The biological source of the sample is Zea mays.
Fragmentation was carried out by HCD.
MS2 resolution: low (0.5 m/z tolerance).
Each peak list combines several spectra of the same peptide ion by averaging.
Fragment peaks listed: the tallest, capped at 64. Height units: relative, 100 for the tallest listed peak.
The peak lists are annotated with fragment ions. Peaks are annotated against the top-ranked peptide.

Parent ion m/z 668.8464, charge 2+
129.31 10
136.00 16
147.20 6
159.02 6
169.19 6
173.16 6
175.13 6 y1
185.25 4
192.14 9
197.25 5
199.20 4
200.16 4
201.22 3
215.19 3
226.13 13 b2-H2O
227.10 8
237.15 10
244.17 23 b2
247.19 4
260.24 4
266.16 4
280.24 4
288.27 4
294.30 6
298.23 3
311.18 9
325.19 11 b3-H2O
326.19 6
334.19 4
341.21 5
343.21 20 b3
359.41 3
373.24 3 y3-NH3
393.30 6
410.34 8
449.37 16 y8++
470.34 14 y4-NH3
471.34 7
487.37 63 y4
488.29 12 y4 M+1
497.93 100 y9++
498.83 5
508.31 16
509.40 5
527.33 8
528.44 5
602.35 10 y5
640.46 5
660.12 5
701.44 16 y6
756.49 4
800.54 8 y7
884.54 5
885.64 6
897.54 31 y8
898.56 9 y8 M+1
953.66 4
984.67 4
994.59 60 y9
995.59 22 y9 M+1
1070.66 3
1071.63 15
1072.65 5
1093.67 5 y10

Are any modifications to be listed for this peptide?
No modification to report.

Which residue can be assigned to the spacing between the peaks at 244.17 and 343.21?
Gap: 99.04 | Match: valine (V) | Residue mass: 99.07

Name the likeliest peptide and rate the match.
QDVPPVVDPTNR (prob. 99%)

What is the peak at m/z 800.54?
m/z 800.54 = y7; the last 7 residues (VVDPTNR), charge 1+.

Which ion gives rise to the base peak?
The peak at m/z 497.93 is y9++: the last 9 residues (PPVVDPTNR), charge 2+.

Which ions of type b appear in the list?
b2 and b3.

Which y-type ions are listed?
y1, y4, y5, y6, y7, y8, y9 and y10.